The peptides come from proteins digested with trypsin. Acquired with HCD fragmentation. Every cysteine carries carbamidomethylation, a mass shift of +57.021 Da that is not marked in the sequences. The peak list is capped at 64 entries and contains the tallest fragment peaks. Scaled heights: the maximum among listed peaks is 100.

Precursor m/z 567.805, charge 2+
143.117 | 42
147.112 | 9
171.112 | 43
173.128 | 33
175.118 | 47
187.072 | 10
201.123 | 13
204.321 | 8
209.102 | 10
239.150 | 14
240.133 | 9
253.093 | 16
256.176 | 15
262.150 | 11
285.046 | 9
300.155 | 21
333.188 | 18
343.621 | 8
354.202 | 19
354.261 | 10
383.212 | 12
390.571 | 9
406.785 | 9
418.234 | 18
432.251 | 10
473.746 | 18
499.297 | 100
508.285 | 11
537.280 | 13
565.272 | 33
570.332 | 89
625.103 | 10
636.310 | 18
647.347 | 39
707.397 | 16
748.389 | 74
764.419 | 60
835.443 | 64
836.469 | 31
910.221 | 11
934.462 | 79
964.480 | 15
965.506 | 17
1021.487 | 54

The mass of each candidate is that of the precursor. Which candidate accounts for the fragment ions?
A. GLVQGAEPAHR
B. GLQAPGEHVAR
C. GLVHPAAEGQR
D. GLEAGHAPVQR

Choose D, GLEAGHAPVQR. How many b and y ions match? 4 for A, 3 for B, 3 for C and 13 for D.

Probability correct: 0.99
Interpreted peaks:
175.118  y1
499.297  y4
570.332  y5
707.397  y6
354.202  y6++
764.419  y7
835.443  y8
418.234  y8++
964.480  y9
171.112  b2
300.155  b3
565.272  b6
636.310  b7
473.746  y9-H2O++
143.117  a2
537.280  a6
209.102  int HA